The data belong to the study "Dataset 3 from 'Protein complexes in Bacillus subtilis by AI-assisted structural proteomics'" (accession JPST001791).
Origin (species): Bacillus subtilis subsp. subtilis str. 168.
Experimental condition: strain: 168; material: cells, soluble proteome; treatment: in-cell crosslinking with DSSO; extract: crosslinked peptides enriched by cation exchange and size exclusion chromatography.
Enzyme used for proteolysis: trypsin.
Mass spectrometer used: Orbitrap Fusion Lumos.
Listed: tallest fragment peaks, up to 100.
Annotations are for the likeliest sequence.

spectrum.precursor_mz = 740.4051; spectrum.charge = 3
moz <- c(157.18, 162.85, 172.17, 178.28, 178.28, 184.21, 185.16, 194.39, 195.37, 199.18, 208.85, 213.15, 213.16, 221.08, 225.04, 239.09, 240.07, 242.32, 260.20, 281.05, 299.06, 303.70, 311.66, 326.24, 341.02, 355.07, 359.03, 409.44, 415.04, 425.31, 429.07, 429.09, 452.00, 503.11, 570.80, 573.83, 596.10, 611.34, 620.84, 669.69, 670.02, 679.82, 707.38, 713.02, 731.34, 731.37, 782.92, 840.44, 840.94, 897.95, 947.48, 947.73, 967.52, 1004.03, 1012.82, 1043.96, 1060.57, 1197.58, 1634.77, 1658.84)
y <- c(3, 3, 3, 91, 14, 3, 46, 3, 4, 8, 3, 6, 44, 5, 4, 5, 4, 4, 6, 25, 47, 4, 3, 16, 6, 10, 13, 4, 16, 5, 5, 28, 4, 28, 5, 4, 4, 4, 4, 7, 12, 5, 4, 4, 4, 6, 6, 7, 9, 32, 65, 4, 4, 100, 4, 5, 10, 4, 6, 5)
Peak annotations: 260.20 y2 +LK; 782.92 y13++; 840.44 y14++ +D; 897.95 y15++ +D; 947.48 y16++ +V; 1004.03 y17++ +I; 669.69 y17+++; 1060.57 y18++ +L; 707.38 y18+++; 213.16 b2 +VL; 326.24 b3 +I; 425.31 b4 +V; 185.16 a2; 670.02 y17+++ isotope; 840.94 y14++ isotope
Sequence: VLIVDDEMLARDELAYLLK
How sure: highly likely
Formula: C100H167N23O31S
Error: +0.7 ppm
Bonds covered: 7 of 18
Order not fixed by the main ion series: E7-L17, L18-K19